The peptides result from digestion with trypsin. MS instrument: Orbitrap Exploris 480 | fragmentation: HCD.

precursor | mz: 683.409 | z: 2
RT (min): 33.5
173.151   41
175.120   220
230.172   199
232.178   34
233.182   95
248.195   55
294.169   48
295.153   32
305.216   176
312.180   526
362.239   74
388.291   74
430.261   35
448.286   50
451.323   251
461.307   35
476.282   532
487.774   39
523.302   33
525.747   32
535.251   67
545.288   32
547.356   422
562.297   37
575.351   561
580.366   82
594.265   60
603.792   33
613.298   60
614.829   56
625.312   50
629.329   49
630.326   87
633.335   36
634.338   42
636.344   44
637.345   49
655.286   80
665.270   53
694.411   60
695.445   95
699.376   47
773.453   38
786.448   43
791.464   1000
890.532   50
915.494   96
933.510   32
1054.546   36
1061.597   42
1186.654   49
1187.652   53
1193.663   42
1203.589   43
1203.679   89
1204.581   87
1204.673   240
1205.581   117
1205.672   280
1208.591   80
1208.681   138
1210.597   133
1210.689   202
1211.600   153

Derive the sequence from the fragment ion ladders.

The precursor ion (m/z 683.409, charge 2+) has a neutral mass of 1364.803 Da.

Here is the y series, read from the C-terminus and starting from water plus a proton (19.018):
y1 451.323: +432.305 = K(+304.21)
y2 580.366: +129.043 = E
y3 694.411: +114.045 = N
y4 791.464: +97.053 = P
y5 890.532: +99.068 = V
Going from the last y ion to the whole peptide (MH+): 475.28 = a gap consistent with G + N, after taking off the terminal +304.21

b ladder (N-terminus first), start = proton (1.007):
b1 362.239: +361.232 = G with the terminal +304.21
b2 476.282: +114.043 = N
b3 575.351: +99.069 = V
b5 786.448: +211.097 = a gap consistent with N + P
b6 915.494: +129.046 = E
From: last b ion; to: whole peptide (MH+ - H2O); difference: 432.31 = K(+304.21)

The sequence assigned to this spectrum is [TMTpro]-GNVPNEK[TMTpro], and its computed mass is 1364.791 Da.

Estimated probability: 0.99
Peak assignments: [(305.216, "cleaved tag"), (362.239, "b1"), (448.286, "a2"), (451.323, "y1"), (476.282, "b2"), (547.356, "a3"), (575.351, "b3"), (580.366, "y2"), (694.411, "y3"), (773.453, "y4-H2O"), (786.448, "b5"), (791.464, "y4"), (890.532, "y5"), (915.494, "b6")]